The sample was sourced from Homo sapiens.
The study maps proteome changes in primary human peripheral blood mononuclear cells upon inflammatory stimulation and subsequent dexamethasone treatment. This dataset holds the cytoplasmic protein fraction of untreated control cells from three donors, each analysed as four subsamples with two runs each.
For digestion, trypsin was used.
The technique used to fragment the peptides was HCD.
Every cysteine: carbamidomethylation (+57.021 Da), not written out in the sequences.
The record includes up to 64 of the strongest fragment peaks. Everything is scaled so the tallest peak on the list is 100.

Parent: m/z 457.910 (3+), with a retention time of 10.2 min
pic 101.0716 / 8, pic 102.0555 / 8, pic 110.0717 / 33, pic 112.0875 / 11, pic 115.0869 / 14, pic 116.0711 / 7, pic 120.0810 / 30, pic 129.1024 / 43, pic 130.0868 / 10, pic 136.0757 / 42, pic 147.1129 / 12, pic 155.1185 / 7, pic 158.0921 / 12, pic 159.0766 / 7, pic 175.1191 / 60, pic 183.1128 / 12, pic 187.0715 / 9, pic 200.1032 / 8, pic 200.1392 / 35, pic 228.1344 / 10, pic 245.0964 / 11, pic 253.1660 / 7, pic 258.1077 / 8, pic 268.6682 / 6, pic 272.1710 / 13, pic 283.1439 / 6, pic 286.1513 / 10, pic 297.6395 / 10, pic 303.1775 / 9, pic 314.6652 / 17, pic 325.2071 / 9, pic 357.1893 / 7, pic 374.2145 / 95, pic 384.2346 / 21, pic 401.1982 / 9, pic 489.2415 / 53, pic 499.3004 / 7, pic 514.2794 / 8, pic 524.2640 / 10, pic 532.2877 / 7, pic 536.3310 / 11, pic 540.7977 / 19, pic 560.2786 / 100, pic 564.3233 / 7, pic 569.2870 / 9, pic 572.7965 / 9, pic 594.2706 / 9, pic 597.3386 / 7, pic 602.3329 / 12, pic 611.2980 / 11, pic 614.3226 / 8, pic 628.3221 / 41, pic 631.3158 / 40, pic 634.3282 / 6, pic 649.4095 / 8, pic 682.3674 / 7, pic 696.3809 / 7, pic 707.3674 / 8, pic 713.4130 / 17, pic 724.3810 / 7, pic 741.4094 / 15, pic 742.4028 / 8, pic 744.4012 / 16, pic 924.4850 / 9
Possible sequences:
- NLRPM(+15.99)LAADAQR, probability 99%
Monoisotopic mass: 1370.7089 Da | Explained intensity: 64% | Cleavages seen: 9 of 11 | Protein match: Integrin alpha-X (ITGAX, P20702) | Protein positions: 748-759 | Species: Homo sapiens | Neutral mass: 1370.708 Da | Order not fixed by the main ion series: N1-L2, P4-M5
Fragment ions:
- y1, 175.1191
- y2, 303.1775
- y3, 374.2145
- y4, 489.2415
- y5, 560.2786
- y6, 631.3158
- y7, 744.4012
- y10^2, 572.7965
- b2, 228.1344
- b3, 384.2346
- b5, 628.3221
- b5^2, 314.6652
- b6, 741.4094
- y1-17, 158.0921
- y2-17, 286.1513
- y3-17, 357.1893
- y9-64, 924.4850
- y10-64^2, 540.7977
- b5-64, 564.3233
- b5-17, 611.2980
- b6-17, 724.3810
- a2, 200.1392
- a6, 713.4130
- int(AD-28), 159.0766
- int(AD), 187.0715
- int(AQ), 200.1032
- int(PM(+15.99)), 245.0964
- int(AAD), 258.1077
- int(RPM(+15.99)), 401.1982
- int(LRPM(+15.99)), 514.2794
- immonium Q, 101.0716
- immonium R-17, 112.0875